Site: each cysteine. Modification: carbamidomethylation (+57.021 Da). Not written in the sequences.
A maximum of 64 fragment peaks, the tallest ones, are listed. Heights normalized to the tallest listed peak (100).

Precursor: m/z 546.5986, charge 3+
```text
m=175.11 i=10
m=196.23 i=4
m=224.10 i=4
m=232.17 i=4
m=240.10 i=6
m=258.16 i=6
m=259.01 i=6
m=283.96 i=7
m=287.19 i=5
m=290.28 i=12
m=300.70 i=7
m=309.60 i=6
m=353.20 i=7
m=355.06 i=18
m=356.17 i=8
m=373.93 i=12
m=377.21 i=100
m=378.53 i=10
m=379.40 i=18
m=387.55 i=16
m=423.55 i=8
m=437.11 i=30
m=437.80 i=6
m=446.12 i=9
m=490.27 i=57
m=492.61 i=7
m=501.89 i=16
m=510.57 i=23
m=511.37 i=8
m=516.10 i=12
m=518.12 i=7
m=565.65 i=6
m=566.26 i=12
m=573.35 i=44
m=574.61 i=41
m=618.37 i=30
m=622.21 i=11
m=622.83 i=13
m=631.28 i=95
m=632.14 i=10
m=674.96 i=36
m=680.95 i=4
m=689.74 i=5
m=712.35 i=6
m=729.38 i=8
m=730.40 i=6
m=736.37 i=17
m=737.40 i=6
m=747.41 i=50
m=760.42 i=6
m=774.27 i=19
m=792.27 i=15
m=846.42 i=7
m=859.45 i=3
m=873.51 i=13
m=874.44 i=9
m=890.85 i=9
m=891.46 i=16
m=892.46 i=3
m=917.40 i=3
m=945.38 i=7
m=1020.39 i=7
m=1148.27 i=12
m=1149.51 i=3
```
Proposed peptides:
1. LQTM(+15.99)NSTVEQLSDR 99%
Chemical formula: C65H112N20O27S; Theoretical neutral mass: 1636.7726 Da; Cleavages seen: 6 of 13; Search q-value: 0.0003; Protein: Methyl-accepting chemotaxis protein McpB (mcpB, P39215); Protein positions: 586-599; Observed mass: 1636.774 Da; Order not fixed by the main ion series: L1-T7, Q10-L11
Peak labels: 175.11: y1; 224.10: b2-H2O; 290.28: y2; 377.21: y3; 437.11: b8-H2O^2; 446.12: b8^2; 490.27: y4 or b4; 501.89: b9-H2O^2; 510.57: b9^2; 574.61: b10^2 or y10^2; 618.37: y5; 631.28: b11^2; 674.96: b12^2; 729.38: y6-H2O; 747.41: y6; 792.27: b7; 846.42: y7; 873.51: b8-H2O; 891.46: b8; 892.46: b8 isotope; 1020.39: b9

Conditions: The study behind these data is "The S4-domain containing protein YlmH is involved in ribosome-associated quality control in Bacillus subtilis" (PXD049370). The sample was prepared from Bacillus subtilis subsp. subtilis str. 168. Recorded for this sample: strain: 168; material: cells; medium: LB; extract: anti-FLAG affinity pull-down, in-gel tryptic digest. Peptides were generated by digestion with trypsin. For these measurements the instrument was Q Exactive Plus. Fragment tolerance: 0.5 m/z.